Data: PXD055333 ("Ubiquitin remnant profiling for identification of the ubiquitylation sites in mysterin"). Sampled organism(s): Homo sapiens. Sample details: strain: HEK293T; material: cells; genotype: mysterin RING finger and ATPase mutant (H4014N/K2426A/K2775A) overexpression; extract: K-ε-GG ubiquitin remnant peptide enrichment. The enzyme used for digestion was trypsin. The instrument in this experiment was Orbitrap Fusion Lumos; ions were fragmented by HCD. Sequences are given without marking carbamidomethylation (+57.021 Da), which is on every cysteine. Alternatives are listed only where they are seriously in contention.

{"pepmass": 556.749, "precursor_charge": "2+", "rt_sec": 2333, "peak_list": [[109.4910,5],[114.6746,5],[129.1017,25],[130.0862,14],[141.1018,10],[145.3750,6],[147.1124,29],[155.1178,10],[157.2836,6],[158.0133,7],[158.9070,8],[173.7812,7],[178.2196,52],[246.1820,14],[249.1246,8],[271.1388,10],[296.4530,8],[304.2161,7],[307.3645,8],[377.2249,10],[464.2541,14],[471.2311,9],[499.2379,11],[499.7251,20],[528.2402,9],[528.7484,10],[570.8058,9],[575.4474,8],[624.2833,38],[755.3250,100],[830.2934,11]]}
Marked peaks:
| m/z | ion |
|---|---|
| 147.1124 | y1 +K |
| 246.1820 | y2 +V |
| 377.2249 | y3 +M |
| 464.2541 | y4 +S |
| 624.2833 | y5 +C |
| 755.3250 | y6 +M |
| 499.2379 | y7 2+ +K[GG] |
| 129.1017 | y1-H2O |
| 130.0862 | y1-NH3 |
First choice: DK[GG]MCSMVK - 99%
Modifications: a diglycine remnant of ubiquitin on K2
Chemical formula: C43H77N13O15S3
Explained intensity: 52%
Backbone bonds with an ion: 7 of 7
Species: Homo sapiens
Observed mass: 1111.483 Da